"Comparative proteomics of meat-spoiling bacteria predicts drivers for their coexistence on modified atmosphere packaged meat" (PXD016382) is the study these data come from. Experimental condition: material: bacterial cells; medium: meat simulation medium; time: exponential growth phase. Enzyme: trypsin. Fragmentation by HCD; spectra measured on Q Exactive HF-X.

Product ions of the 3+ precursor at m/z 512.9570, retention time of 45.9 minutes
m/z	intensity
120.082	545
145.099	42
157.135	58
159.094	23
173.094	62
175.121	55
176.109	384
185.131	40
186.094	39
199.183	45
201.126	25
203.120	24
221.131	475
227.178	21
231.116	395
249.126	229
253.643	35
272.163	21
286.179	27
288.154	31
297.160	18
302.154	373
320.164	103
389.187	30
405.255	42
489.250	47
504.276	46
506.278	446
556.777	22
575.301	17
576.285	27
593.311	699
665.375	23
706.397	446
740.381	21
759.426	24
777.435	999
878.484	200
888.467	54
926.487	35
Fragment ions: y1 at 175.121, a2 at 199.183, b2 at 227.178, y10^2 at 556.777, y6 at 740.381
Candidate sequences:
1) IIVVSDAVAHDELR: 90%
Calculated monoisotopic mass: 1535.8308 Da; Bond coverage: 4 of 13; Precursor neutral mass: 1535.849 Da